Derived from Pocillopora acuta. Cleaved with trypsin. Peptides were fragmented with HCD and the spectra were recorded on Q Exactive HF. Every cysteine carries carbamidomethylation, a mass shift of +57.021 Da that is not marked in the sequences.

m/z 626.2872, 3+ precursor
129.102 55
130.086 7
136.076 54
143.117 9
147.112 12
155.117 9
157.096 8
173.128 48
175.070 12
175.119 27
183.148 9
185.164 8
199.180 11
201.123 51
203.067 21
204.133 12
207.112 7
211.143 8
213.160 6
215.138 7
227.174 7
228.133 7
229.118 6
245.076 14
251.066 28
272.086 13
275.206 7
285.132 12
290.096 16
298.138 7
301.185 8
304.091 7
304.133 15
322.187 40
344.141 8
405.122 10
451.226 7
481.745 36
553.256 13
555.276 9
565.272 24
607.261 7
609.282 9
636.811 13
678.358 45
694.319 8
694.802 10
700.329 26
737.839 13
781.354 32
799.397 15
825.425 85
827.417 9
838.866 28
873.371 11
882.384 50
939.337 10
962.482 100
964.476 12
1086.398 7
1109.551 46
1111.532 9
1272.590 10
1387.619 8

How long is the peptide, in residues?
Its length is 15 residues.

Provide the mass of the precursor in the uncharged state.
(m/z − 1.00728) × 3 = 1875.840 Da.

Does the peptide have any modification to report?
The answer is no.

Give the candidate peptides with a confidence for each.
LSDSSDYFHFLNEFR, probability 99%

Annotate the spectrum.
175.119	y1 +R
322.187	y2 +F
451.226	y3 +E
565.272	y4 +N
678.358	y5 +L
825.425	y6 +F
962.482	y7 +H
481.745	y7^2
1109.551	y8 +F
555.276	y8^2
636.811	y9^2 +Y
694.319	y10^2 +D
737.839	y11^2 +S
781.354	y12^2 +S
838.866	y13^2 +D
882.384	y14^2 +S
201.123	b2 +LS
873.371	y14-H2O^2
298.138	b3-H2O
173.128	a2
175.070	int SS
203.067	int SD
228.133	int LN
272.086	int SDS-H2O
285.132	int FH
290.096	int SDS
405.122	int DSSD
136.076	imm. Y

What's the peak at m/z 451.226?
Identity of m/z 451.226: y3 - the last 3 residues (EFR), charge 1+.

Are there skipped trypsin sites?
There are none.

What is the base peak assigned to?
m/z 962.482 is due to y7, that is, the last 7 residues (HFLNEFR), charge 1+.